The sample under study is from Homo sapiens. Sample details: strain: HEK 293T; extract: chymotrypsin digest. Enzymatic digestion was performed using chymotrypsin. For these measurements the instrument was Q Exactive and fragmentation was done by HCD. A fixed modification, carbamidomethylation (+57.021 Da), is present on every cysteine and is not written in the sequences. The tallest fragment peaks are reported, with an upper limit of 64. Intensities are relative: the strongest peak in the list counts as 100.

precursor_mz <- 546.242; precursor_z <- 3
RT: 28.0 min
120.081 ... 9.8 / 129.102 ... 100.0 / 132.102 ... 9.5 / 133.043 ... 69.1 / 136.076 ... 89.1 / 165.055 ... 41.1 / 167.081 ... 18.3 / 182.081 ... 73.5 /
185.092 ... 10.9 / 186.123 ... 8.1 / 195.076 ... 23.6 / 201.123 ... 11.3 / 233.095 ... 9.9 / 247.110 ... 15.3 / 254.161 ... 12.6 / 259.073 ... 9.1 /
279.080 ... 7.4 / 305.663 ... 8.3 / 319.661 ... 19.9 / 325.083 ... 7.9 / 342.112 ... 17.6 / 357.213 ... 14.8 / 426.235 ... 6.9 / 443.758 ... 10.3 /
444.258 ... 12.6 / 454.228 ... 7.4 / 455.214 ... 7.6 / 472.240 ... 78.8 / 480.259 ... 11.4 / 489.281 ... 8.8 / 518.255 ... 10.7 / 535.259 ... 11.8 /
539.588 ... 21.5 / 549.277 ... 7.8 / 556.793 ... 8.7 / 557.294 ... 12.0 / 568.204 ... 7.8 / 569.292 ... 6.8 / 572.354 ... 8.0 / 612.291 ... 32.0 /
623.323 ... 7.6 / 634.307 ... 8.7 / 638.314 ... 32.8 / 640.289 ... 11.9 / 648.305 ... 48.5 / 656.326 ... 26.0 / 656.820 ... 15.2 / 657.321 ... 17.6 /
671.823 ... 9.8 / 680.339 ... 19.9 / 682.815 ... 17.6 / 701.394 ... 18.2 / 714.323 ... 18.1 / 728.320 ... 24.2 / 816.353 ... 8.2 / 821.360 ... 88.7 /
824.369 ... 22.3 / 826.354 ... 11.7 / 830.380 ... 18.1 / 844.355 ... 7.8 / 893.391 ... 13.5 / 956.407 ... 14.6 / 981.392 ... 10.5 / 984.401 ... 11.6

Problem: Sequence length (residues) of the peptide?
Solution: 13 amino acid residues.

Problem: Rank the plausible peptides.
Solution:
* KLDDPSCPRPECY	0.99

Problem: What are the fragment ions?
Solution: 182.08 y1, 342.11 y2, 568.20 y4, 821.36 y6, 981.39 y7, 357.21 b3, 472.24 b4, 569.29 b5, 656.33 b6, 816.35 b7, 535.26 b9²⁺, 648.31 b11²⁺, 728.32 b12²⁺, 454.23 b4-H2O, 455.21 b4-NH3, 638.31 b6-H2O, 319.66 b6-H2O²⁺, 167.08 internal PS-H2O, 185.09 internal PS, 254.16 internal PR, 480.26 internal PRPE, 640.29 internal PRPEC, 133.04 Imm-C(cam), 136.08 Imm-Y

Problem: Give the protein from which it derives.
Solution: Eukaryotic translation initiation factor 2 subunit 3 (EIF2S3, P41091), residues 90 to 102.

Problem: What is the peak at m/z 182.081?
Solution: m/z 182.081 is identified as y1, representing the last residue (Y), charge 1+.

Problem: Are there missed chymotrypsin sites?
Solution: 1, namely after L2.

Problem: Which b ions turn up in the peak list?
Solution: b3, b4, b5, b6, b7, b9, b11 and b12.